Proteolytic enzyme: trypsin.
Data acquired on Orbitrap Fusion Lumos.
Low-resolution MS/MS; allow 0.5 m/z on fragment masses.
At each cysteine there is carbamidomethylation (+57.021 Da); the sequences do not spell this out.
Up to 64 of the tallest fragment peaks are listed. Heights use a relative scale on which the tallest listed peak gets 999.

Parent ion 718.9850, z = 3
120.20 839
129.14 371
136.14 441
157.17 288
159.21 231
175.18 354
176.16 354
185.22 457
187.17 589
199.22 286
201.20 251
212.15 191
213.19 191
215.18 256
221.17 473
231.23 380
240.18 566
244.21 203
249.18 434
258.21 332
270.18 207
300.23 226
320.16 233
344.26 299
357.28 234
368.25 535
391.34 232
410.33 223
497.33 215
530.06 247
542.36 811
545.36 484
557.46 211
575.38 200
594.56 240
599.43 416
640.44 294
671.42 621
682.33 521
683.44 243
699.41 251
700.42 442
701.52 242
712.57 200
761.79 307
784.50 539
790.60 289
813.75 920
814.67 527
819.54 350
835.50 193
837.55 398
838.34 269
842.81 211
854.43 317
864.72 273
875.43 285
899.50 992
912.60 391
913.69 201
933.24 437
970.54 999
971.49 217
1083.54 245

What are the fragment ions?
y1 at 175.18, y4 at 542.36, y5 at 671.42, y6 at 784.50, y7 at 899.50, y8 at 970.54, y9 at 1083.54, b2 at 240.18, b3 at 368.25, b4 at 497.33, b6 at 682.33, b8 at 854.43, y1-H2O at 157.17, y2-H2O at 320.16, a2 at 212.15, Imm-F at 120.20, Imm-Y at 136.14, b6 M+1 at 683.44, y8 M+1 at 971.49

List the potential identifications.
1. [Gln->pyro-Glu]-QQQENAGDM[Oxidation]ALADLEGFYR (99%)